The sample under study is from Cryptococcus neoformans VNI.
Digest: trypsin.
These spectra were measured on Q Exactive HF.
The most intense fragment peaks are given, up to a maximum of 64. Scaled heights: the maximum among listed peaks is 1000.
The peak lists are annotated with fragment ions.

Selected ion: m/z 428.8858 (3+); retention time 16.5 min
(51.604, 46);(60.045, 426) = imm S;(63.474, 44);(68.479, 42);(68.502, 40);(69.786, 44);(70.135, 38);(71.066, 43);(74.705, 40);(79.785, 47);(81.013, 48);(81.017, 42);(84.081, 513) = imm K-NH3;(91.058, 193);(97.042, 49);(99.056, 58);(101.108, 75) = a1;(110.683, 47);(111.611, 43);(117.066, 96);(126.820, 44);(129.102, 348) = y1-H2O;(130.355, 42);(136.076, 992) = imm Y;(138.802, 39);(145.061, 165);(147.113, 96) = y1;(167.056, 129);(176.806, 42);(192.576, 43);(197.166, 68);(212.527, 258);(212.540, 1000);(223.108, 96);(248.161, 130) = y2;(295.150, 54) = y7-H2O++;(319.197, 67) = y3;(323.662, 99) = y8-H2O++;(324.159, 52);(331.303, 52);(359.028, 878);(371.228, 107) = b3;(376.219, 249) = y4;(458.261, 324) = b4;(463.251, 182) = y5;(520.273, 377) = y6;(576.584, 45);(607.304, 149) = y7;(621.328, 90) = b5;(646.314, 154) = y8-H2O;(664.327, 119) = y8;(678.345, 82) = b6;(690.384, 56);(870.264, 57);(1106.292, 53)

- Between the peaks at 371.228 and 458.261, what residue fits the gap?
  Delta = 87.033; match: serine (S) (residue mass 87.032).

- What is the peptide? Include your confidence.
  {"KIESYGSGSGATK": 0.99}

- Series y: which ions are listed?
  y1, y2, y3, y4, y5, y6, y7 and y8.